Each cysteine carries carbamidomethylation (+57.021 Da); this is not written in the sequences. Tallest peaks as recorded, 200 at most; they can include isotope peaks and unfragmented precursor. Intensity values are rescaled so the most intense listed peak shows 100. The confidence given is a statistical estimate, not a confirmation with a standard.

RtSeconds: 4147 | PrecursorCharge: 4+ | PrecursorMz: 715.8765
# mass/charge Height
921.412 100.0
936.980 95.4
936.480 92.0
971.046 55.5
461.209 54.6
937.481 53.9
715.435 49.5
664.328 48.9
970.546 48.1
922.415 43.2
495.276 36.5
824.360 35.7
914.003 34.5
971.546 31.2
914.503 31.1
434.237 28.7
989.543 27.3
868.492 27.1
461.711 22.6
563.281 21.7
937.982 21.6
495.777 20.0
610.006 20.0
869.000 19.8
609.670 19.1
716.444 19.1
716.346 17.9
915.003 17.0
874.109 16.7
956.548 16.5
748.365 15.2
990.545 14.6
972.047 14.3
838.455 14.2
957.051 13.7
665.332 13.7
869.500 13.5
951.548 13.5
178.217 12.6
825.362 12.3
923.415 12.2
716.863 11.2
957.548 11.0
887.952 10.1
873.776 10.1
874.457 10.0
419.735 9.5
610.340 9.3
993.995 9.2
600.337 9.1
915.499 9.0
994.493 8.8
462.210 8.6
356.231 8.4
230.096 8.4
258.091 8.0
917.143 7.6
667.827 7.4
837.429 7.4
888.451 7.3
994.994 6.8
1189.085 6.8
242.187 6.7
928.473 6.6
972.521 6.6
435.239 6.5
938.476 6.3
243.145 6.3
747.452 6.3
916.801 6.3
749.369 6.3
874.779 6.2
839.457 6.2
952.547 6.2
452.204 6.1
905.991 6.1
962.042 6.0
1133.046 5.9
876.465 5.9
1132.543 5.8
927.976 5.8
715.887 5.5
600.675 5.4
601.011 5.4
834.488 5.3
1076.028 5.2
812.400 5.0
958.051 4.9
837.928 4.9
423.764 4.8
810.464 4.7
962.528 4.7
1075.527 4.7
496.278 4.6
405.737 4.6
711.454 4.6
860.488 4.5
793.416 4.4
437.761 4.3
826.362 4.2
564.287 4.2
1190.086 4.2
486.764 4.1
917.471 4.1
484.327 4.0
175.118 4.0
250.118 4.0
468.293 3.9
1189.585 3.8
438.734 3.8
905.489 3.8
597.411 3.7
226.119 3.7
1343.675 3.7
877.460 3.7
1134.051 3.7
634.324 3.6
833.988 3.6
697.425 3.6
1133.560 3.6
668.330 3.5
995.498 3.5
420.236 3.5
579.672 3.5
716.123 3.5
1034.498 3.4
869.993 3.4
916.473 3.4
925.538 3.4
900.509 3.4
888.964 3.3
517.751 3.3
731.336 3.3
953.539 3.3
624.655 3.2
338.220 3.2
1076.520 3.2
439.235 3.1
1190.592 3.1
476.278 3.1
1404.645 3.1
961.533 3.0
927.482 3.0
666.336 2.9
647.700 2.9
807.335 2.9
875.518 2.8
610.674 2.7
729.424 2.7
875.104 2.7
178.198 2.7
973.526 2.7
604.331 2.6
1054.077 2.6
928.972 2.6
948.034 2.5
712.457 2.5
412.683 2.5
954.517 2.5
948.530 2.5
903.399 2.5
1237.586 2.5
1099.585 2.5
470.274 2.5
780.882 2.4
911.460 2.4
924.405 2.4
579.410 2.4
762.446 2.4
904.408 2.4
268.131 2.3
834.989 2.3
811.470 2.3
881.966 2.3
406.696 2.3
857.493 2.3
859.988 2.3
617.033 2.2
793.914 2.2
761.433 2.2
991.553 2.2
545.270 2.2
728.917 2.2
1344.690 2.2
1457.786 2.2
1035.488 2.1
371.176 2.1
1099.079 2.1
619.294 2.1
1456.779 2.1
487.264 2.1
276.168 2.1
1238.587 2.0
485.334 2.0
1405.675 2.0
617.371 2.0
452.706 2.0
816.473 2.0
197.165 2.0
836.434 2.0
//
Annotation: y1 (175.12), y2 (276.17), y4 (434.24), y5 (563.28), y6 (664.33), y7 (824.36), y7^2 (412.68), y8 (921.41), y8^2 (461.21), y9 (1034.50), y9^2 (517.75), y13^2 (780.88), y14^2 (837.43), y15^2 (887.95), y16^2 (936.48), y16^3 (624.66), y17^2 (994.00), y18^2 (1075.53), y19^2 (1132.54), y20^2 (1189.09), y22^3 (873.78), y23^3 (916.47), b2 (242.19), b3 (356.23), b4 (484.33), b5 (597.41), b6 (711.45), b7^2 (437.76), b8 (989.54), b8^2 (495.28), b12^2 (728.92), b14^2 (833.99), b15^2 (914.00), b15^3 (609.67), b16^2 (970.55), b18^2 (1099.08), y5-H2O (545.27), y7-NH3 (807.34), y8-H2O (903.40), y8-H2O^2 (452.20), y16-H2O^2 (927.48), b3-H2O (338.22), b7-NH3 (857.49), b8-NH3 (972.52), b8-NH3^2 (486.76), b15-NH3^2 (905.49), b16-H2O^2 (961.53), int. PC-CO (230.10), int. KN (243.15), int. PC (258.09), int. PIC (371.18), int. PTIR (468.29), int. NKLN (470.27), y4 iso1 (435.24), y8-H2O^2 iso1 (452.71), y8^2 iso1 (461.71), y8^2 iso2 (462.21), b4 iso1 (485.33), b8-NH3^2 iso1 (487.26), b8^2 iso1 (495.78), b8^2 iso2 (496.28), y5 iso1 (564.29), b15^3 iso1 (610.01), b15^3 iso2 (610.34), b15^3 iso3 (610.67), y6 iso1 (665.33), y6 iso2 (666.34), b6 iso1 (712.46), b12^2 iso1 (729.42), y7 iso1 (825.36), y7 iso2 (826.36), b14^2 iso1 (834.49), b14^2 iso2 (834.99), y14^2 iso1 (837.93), y22^3 iso1 (874.11), y15^2 iso1 (888.45), y8-H2O iso1 (904.41), b15-NH3^2 iso1 (905.99), b15^2 iso1 (914.50), b15^2 iso2 (915.00), b15^2 iso3 (915.50), y23^3 iso1 (916.80), y23^3 iso2 (917.14), y23^3 iso3 (917.47), y8 iso1 (922.42), y8 iso2 (923.42), y16-H2O^2 iso1 (927.98), y16-H2O^2 iso2 (928.47), y16-H2O^2 iso3 (928.97), y16^2 iso1 (936.98), y16^2 iso2 (937.48), y16^2 iso3 (937.98), b16-H2O^2 iso1 (962.04), b16^2 iso1 (971.05), b16^2 iso2 (971.55), b16^2 iso3 (972.05), b8-NH3 iso1 (973.53), b8 iso1 (990.55), b8 iso2 (991.55), y17^2 iso1 (994.49), y17^2 iso2 (994.99), y17^2 iso3 (995.50), y18^2 iso1 (1076.03), y18^2 iso2 (1076.52), b18^2 iso1 (1099.59), y19^2 iso1 (1133.05), y20^2 iso1 (1189.59), y20^2 iso2 (1190.09), y20^2 iso3 (1190.59)
Proposed peptides:
  LKNKLNYDPTIRPICLPCTEGTTR (99%)
Elemental formula: C123H206N36O38S2; Precursor mass error: +1.2 ppm; Explained intensity: 72%; Backbone bonds with an ion: 21 of 23; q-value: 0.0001

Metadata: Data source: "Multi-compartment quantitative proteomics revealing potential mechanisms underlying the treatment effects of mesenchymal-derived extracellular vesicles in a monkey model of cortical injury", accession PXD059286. The sample comes from Macaca mulatta. Proteolysis: trypsin. Measured on Orbitrap Fusion Lumos (HCD).